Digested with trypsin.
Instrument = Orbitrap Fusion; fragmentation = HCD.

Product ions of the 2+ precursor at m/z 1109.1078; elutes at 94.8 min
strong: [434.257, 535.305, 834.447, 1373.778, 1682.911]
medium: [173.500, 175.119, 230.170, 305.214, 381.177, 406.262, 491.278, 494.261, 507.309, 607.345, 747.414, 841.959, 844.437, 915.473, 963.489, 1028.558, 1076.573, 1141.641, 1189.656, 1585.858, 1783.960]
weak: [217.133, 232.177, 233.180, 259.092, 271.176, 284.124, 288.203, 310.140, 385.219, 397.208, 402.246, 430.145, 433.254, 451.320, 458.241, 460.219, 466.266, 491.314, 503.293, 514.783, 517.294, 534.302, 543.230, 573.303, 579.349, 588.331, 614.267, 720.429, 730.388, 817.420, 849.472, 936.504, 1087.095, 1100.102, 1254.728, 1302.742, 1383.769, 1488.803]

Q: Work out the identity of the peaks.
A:
y1: 175.119
y2-NH3: 271.176
PDA internal: 284.124
y2: 288.203
intact tag: 305.214
PPD internal: 310.140
PPDA internal: 381.177
y3-NH3: 385.219
PDAL internal: 397.208
y3: 402.246
a1: 406.262
b1: 434.257
PFTN internal: 460.219
PPDAL internal: 494.261
y4: 503.293
a2: 507.309
b2-H2O: 517.294
b2: 535.305
PFTNI internal: 573.303
PPDALI internal: 607.345
y6-NH3: 730.388
y6: 747.414
y7-NH3: 817.420
y7: 834.447
y15++: 841.959
b5: 844.437
b6: 915.473
y8: 963.489
b7: 1028.558
y9: 1076.573
p-H2O++: 1100.102
b8: 1141.641
y10: 1189.656
b9: 1254.728
y11: 1302.742
y12: 1373.778
b10: 1383.769
y13: 1488.803
y14: 1585.858
y15: 1682.911
y16: 1783.960

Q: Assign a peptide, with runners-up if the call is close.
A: (tmtpro)-ETPPDALILESPFTNIR - near certain

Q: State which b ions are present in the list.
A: b1, b2, b5, b6, b7, b8, b9 and b10.

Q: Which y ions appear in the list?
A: y1, y2, y3, y4, y6, y7, y8, y9, y10, y11, y12, y13, y14, y15 and y16.

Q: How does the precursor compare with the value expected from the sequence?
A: Error -0.1 ppm vs. calculated m/z 1109.1079.